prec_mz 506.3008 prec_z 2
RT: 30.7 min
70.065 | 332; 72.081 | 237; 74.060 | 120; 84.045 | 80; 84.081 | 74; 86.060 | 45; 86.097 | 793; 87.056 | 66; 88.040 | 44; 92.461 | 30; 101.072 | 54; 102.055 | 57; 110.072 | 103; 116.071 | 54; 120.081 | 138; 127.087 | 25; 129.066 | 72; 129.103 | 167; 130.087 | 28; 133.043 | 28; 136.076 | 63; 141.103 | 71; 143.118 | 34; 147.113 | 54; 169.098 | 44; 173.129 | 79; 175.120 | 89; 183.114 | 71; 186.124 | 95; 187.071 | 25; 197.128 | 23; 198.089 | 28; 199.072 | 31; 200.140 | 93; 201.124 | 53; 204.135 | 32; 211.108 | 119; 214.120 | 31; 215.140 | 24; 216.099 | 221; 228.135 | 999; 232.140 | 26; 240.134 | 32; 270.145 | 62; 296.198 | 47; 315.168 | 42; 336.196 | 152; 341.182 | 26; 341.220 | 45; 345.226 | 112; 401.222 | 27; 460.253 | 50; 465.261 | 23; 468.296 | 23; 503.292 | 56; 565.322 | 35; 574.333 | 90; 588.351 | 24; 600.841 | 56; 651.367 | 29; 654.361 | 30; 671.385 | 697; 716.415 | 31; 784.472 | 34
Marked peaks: 175.120 y(1)+ +R, 345.226 y(3)+ +AV, 503.292 y(5)+ +GT, 574.333 y(6)+ +A, 671.385 y(7)+ +P, 336.196 y(7)++, 784.472 y(8)+ +I, 228.135 b(2)+ +LN, 341.220 b(3)+ +I, 654.361 y(7)-NH3+, 211.108 b(2)-NH3+, 200.140 a(2)+, 101.072 int AG-CO, 129.066 int AG, 141.103 int PA-CO, 169.098 int PA, 70.065 Imm-P, 72.081 Imm-V, 74.060 Imm-T, 86.097 Imm-L/I, 87.056 Imm-N
Matches: {"LNIPAGTAVR": 0.99}
Calculated mass: 1010.5873 Da
Share of listed intensity explained: 65%
Cleavages seen: 6 of 9
Precursor neutral mass: 1010.587 Da

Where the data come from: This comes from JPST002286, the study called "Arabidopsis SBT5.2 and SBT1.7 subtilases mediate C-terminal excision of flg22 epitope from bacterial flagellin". Sample conditions: organism: Arabidopsis thaliana; strain: Columbia; material: submerged culture medium; genotype: wild type; medium: B5 liquid medium with 1% sucrose; extract: Lys-C/trypsin digest. Proteins were cut into peptides with trypsin. Note that the data were acquired on Q Exactive with HCD fragmentation.